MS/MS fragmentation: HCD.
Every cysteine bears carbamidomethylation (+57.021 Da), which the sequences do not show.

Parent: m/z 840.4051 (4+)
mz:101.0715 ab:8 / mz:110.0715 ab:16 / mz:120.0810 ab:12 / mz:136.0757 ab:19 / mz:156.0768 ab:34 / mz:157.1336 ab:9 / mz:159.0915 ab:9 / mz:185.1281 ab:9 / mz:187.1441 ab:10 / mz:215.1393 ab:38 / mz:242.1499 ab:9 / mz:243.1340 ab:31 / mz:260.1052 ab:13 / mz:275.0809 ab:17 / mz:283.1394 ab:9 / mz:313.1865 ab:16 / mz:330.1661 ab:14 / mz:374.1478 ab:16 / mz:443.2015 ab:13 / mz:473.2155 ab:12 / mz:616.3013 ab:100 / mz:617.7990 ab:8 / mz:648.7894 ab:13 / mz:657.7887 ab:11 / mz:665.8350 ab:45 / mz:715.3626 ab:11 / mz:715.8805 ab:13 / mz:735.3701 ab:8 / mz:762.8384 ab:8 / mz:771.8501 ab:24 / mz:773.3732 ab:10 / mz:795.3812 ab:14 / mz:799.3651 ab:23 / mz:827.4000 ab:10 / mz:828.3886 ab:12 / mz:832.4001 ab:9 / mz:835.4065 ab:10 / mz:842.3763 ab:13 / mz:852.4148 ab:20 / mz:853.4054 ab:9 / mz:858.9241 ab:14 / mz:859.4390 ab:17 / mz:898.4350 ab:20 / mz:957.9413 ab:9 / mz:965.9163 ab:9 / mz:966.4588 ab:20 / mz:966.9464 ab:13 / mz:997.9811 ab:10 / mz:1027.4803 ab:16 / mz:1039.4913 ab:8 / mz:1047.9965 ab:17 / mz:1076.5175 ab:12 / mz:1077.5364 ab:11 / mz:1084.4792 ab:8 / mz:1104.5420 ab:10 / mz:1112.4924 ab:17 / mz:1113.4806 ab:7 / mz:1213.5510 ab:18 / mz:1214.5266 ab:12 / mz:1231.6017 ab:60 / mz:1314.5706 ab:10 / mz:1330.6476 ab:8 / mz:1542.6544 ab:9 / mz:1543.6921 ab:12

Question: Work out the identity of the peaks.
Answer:
immonium Q: 101.07
immonium H: 110.07
y1: 156.08
immonium W: 159.09
a2: 215.14
b2: 243.13
internal CV: 260.11
internal NC: 275.08
internal PGQ: 283.14
b3: 330.17
internal NCV: 374.15
y3: 443.20
internal NCVV: 473.22
y11++: 616.30
b13-H2O++: 648.79
b13++: 657.79
y12++: 665.84
y13++: 715.36
b15-H2O++: 762.84
b15++: 771.85
y14++: 795.38
b8: 827.40
b16++: 828.39
y15++: 852.41
b9: 898.44
y17-NH3++: 957.94
y17++: 966.46
b10: 1027.48
y29+++: 1039.49
y9: 1077.54
b11: 1084.48
b12: 1213.55
y11: 1231.60
b13: 1314.57
y12: 1330.65

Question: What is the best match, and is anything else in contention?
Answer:
1. IESSSSHVAEGETLDLNCVVPGQAHAQVTWH (prob. 99%)